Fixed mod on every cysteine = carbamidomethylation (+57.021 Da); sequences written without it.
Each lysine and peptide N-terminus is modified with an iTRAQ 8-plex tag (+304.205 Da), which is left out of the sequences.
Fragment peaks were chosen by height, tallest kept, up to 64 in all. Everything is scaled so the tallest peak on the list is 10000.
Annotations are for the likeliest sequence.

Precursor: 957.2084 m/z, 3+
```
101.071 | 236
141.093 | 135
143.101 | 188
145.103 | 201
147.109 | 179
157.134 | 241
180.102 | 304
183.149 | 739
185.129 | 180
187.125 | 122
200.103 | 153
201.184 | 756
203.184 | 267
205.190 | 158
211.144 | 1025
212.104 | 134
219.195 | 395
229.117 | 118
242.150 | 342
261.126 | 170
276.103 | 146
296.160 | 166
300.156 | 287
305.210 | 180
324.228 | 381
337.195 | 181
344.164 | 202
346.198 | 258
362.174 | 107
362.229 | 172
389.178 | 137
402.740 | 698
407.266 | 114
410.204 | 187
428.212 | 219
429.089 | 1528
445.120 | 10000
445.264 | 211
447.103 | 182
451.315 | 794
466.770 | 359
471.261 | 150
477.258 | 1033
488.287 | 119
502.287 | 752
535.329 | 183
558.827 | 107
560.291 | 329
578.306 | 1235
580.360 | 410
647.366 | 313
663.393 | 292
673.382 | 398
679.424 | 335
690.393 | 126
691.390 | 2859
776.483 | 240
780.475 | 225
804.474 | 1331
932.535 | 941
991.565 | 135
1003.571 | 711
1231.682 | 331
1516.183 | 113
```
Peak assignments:
* 451.32 = y1
* 580.36 = y2
* 679.42 = y3
* 780.48 = y4
* 362.23 = b1
* 477.26 = b2
* 578.31 = b3
* 691.39 = b4
* 804.47 = b5
* 932.54 = b6
* 1003.57 = b7
* 1231.68 = b9
* 991.57 = y6-64
* 560.29 = b3-18
* 673.38 = b4-18
* 663.39 = a4
* 776.48 = a5
* 300.16 = int(ALD)
* 324.23 = int(LPL)
* 389.18 = int(LM[Oxidation]Q)
* 428.21 = int(QALD)
* 471.26 = int(PLLM[Oxidation])
* 101.07 = imm Q
* 305.21 = intact tag
Putative peptide: GDTLLQALDFLPLLM[Oxidation]QTVEK
Certainty: 99%
Calculated monoisotopic mass: 2868.6132 Da
Precursor mass error: -3.4 ppm
Matched intensity: 38%
Observed mass: 2868.603 Da

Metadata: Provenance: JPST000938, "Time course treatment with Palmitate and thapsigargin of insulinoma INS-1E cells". Source species: Rattus rattus. The sample: material: INS-1E insulinoma cells; strain: INS-1E. The digestion used trypsin. Fragmentation: HCD; instrument: LTQ Orbitrap Velos.